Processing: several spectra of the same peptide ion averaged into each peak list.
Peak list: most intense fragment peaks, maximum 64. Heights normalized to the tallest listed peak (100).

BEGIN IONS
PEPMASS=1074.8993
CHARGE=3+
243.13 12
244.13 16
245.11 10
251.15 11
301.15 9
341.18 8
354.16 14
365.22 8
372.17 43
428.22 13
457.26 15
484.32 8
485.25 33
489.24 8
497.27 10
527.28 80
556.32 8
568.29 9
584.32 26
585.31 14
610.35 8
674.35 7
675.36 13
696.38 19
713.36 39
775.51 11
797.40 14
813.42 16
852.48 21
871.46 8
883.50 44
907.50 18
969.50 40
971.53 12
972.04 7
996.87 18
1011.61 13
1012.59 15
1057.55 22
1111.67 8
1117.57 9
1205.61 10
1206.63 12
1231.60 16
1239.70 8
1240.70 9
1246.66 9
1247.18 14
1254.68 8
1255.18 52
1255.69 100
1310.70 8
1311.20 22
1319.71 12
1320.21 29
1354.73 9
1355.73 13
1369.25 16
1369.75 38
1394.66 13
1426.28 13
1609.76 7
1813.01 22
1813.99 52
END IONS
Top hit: FSHLVEPGLN[+0.9840]WKPTFIDEVKPVN[+0.9840]VEAVR, high
PTMs: deamidation on N10 and deamidation on N23 | Formula: C150H228N36O43 | Monoisotopic mass: 3221.6761 Da | Explained intensity: 51% | Backbone bonds with an ion: 11 of 27 | Taxon: Escherichia coli
Peak labels: y9 at 1012.59, y10 +V at 1111.67, y10^2 at 556.32, y11 +E at 1240.70, y12 +D at 1355.73, y16 at 1813.99, y16^2 at 907.50, y17^2 +K at 971.53, y22^2 at 1255.69, y23^2 +E at 1320.21, y24^2 +V at 1369.75, y25^2 +L at 1426.28, y26^3 +H at 996.87, b3 +FSH at 372.17, b4 +L at 485.25, b4^2 at 243.13, b5 +V at 584.32, b6 +E at 713.36, y4-17 at 457.26, y22-18^2 at 1246.66, y22-17^2 at 1247.18, y23-18^2 at 1311.20, b3-18 at 354.16, b12-18^2 at 696.38, int(HL) at 251.15, b5 13C at 585.31, y17^2 13C at 972.04

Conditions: Biological source: Escherichia coli. Note that fragmentation was by HCD.